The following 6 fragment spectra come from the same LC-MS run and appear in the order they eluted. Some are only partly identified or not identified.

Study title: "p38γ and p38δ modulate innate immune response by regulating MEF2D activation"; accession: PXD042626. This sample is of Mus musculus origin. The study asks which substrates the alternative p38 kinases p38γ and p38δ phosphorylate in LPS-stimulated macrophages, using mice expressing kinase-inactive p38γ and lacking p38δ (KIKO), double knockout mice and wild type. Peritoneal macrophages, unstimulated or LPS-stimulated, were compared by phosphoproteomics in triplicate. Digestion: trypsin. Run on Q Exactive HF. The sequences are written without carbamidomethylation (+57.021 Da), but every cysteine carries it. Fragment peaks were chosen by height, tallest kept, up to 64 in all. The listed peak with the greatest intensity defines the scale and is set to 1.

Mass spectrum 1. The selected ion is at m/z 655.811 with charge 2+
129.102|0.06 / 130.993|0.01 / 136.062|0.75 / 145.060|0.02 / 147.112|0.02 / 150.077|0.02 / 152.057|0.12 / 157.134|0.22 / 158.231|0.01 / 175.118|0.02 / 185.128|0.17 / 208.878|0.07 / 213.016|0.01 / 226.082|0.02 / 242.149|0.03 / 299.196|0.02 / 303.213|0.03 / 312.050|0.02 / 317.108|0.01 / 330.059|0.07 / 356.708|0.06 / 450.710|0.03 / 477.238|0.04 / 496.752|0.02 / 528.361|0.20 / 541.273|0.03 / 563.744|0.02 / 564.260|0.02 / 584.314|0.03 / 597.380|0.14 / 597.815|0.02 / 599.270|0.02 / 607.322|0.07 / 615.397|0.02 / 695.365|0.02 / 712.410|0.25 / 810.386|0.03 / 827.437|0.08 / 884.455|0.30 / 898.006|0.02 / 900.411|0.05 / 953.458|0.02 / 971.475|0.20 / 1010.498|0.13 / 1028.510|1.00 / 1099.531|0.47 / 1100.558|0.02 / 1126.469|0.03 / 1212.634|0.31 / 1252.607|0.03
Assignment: LAGSGDDS[Phospho]PKRK [secure, 99%]
Molecular formula: C50H88N17O22P | Neutral mass: 1309.607 Da
Matched peaks: 129.102 = y1-H2O, 145.060 = GS internal, 147.112 = y1, 157.134 = a2, 185.128 = b2, 242.149 = b3, 303.213 = y2, 317.108 = GSGD internal, 356.708 = y6-H3PO4++, 528.361 = y4, 563.744 = y10++, 597.380 = y5-H3PO4, 599.270 = y11++, 695.365 = y5, 712.410 = y6-H3PO4, 810.386 = y6, 827.437 = y7-H3PO4, 884.455 = y8-H3PO4, 1028.510 = y10-H3PO4

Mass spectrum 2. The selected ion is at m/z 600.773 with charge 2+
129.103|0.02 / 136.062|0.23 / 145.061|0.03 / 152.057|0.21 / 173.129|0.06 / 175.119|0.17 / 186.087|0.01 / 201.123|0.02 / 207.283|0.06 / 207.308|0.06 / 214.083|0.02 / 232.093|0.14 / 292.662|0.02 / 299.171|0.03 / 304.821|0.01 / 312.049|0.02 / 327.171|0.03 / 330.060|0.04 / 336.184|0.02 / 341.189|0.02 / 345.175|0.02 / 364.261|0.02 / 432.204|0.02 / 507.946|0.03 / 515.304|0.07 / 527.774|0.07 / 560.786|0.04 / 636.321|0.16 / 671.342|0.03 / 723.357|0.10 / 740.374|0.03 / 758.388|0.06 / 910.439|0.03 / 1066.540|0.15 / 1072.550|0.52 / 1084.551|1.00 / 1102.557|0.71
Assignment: SGSISSS[Phospho]PSRR [favoured, 80%] or SGSISS[Phospho]SPSRR [outside chance, 10%]
The doubt is over which residue is modified.
Neutral mass: 1199.531 Da
Matched peaks, assuming the first: 145.061 = b2, 175.119 = y1, 214.083 = b3-H2O, 232.093 = b3, 292.662 = y5-H3PO4++, 327.171 = b4-H2O, 336.184 = y6-H3PO4++, 345.175 = b4, 432.204 = b5, 515.304 = y4, 758.388 = y7-H3PO4

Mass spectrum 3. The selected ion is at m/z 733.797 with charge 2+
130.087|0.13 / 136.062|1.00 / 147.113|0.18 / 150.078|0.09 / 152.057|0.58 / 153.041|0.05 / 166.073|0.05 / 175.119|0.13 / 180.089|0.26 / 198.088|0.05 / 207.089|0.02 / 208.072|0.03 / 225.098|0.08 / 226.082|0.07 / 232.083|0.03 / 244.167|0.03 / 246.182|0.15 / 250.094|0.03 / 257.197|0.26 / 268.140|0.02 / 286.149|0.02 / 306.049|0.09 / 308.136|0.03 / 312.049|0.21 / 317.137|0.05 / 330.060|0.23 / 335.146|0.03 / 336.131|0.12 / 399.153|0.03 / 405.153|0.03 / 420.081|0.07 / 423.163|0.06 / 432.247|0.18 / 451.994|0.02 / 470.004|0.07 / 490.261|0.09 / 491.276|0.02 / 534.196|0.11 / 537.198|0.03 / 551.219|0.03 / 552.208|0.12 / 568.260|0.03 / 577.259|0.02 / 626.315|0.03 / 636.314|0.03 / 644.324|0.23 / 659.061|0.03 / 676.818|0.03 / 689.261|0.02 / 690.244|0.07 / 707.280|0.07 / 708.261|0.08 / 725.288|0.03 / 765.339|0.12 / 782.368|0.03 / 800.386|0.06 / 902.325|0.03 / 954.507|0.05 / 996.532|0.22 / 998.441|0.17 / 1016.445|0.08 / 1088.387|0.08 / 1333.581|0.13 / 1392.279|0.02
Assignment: QSHSESS[Phospho]PDGEVK [favoured, 75%] or QSHSES[Phospho]SPDGEVK [outside chance, 20%]
The doubt is over which residue is modified.
Neutral mass: 1465.579 Da
Matched peaks, assuming the first: 130.087 = y1-NH3, 147.113 = y1, 198.088 = b2-H2O, 246.182 = y2, 335.146 = b3-H2O, 336.131 = b3-NH3, 399.153 = PDGE internal, 423.163 = b4-NH3, 432.247 = y4, 551.219 = b5-H2O, 552.208 = b5-NH3, 577.259 = y11-H3PO4++, 626.315 = y6-H2O, 644.324 = y6, 725.288 = prec-NH3++, 800.386 = y8-H3PO4, 1016.445 = y10-H3PO4

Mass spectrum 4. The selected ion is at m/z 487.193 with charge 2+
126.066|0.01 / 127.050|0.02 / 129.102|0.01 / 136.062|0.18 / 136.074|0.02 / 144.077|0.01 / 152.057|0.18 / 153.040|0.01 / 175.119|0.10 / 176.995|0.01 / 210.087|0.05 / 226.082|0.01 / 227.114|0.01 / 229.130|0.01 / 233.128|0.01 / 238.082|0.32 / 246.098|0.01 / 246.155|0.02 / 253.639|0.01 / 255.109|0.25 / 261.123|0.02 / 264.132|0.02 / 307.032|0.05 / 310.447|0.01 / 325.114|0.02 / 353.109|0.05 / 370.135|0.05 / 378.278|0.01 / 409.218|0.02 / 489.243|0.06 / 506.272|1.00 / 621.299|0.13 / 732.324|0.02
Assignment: S[Phospho]GQDPYAR [secure, 99%]
Molecular formula: C37H57N12O17P | Neutral mass: 972.371 Da
Matched peaks: 127.050 = b2-H3PO4, 136.074 = immonium Y, 175.119 = y1, 229.130 = y2-NH3, 233.128 = PY-CO internal, 246.155 = y2, 253.639 = y4++, 255.109 = b3-H3PO4, 261.123 = PY internal, 370.135 = b4-H3PO4, 409.218 = y3, 489.243 = y4-NH3, 506.272 = y4, 621.299 = y5, 732.324 = y6-NH3

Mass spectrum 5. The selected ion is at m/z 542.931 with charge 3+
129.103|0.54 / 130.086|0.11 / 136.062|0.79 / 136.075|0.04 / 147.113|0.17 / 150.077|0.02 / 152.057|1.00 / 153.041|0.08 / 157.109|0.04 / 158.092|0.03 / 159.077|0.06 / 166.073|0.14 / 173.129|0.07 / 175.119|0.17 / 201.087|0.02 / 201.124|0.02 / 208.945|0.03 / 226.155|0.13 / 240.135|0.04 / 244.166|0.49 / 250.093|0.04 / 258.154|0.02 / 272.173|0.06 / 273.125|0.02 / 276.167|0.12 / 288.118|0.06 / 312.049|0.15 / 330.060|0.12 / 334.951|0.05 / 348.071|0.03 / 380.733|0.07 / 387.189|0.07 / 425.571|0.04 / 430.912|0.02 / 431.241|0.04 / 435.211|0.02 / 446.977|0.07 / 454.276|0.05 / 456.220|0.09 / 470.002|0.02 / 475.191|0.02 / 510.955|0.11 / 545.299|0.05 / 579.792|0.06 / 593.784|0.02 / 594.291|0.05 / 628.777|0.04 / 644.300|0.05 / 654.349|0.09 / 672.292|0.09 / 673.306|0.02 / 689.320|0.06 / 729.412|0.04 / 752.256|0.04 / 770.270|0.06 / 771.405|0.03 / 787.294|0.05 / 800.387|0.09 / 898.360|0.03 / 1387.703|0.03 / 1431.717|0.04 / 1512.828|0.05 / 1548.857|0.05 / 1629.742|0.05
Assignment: TRS[Phospho]ESEKSAEVVPK [favoured, 80%] or TRSES[Phospho]EKSAEVVPK [outside chance, 10%] or T[Phospho]RSESEKSAEVVPK [outside chance, 10%]
The doubt is over which residue is modified.
Neutral mass: 1625.771 Da
Matched peaks, assuming the first: 129.103 = y1-H2O, 130.086 = y1-NH3, 147.113 = y1, 226.155 = y2-H2O, 244.166 = y2, 258.154 = b2, 456.220 = b4-H3PO4, 593.784 = b11-H3PO4++, 672.292 = b6-H3PO4, 729.412 = y7, 752.256 = b6-H2O, 770.270 = b6, 800.387 = b7-H3PO4, 898.360 = b7

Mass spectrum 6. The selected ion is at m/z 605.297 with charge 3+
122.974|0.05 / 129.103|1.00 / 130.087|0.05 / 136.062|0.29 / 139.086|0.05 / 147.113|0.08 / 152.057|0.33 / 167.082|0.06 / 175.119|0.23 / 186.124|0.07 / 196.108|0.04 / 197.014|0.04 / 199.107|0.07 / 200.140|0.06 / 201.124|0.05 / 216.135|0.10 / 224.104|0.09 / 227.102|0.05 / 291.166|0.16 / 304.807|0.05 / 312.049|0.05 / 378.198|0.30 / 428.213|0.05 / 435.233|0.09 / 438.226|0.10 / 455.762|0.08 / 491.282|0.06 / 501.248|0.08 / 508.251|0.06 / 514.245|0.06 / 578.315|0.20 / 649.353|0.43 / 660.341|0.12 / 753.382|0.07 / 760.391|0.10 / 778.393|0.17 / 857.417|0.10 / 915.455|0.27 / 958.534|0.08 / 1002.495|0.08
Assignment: SKGKGGVTGS[Phospho]PEASISGSK [probable, 90%] or SKGKGGVT[Phospho]GSPEASISGSK [outside chance, 5%]
The doubt is over which residue is modified.
Molecular formula: C71H125N22O31P | Neutral mass: 1812.869 Da
Matched peaks, assuming the first: 129.103 = y1-H2O, 130.087 = y1-NH3, 147.113 = y1, 199.107 = b2-NH3, 216.135 = b2, 291.166 = y3, 378.198 = y4, 438.226 = y9++, 491.282 = y5, 501.248 = y11-H3PO4++, 578.315 = y6, 649.353 = y7, 760.391 = y8-H2O, 778.393 = y8